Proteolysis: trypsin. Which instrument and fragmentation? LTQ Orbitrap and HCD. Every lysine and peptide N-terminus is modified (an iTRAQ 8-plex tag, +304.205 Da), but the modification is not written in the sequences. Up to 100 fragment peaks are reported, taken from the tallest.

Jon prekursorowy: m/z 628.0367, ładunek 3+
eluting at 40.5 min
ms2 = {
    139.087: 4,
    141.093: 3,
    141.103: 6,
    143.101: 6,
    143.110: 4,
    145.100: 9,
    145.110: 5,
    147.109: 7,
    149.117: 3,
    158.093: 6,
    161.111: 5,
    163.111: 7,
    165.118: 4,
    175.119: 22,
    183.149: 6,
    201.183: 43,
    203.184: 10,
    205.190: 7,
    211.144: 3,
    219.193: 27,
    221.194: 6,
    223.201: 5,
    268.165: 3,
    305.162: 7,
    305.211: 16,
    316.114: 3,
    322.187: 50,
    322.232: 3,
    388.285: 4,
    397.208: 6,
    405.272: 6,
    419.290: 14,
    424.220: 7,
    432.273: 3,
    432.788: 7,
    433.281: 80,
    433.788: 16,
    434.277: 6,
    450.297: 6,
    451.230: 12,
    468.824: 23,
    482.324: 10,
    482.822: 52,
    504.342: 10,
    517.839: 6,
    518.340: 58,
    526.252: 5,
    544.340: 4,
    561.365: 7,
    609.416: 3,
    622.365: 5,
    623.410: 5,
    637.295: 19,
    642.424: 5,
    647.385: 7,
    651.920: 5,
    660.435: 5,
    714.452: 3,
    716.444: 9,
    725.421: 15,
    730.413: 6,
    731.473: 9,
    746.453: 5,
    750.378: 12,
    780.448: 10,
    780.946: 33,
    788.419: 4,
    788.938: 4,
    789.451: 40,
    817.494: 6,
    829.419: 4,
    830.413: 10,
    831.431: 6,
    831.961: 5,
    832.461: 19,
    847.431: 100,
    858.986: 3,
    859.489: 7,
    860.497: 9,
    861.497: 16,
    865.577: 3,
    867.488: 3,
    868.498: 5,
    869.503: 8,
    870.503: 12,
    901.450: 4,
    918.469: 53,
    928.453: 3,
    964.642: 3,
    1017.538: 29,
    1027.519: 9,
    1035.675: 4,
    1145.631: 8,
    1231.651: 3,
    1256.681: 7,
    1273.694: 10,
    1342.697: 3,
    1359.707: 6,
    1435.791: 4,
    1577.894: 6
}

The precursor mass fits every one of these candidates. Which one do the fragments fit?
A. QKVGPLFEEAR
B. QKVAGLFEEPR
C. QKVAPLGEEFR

QKVAPLGEEFR, listed as C.

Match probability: 0.99
Matched peaks:
175.119  y1
322.187  y2
451.230  y3
637.295  y5
750.378  y6
847.431  y7
424.220  y7++
918.469  y8
1017.538  y9
725.421  y10++
865.577  b2
964.642  b3
482.822  b3++
1035.675  b4
518.340  b4++
623.410  b6++
651.920  b7++
716.444  b8++
158.093  y1-NH3
305.162  y2-NH3
829.419  y7-H2O
901.450  y8-NH3
622.365  precursor-NH3+++
183.149  int PL-CO
211.144  int PL
268.165  int VAP
316.114  int GEE
397.208  int PLGE
526.252  int PLGEE
305.211  intact tag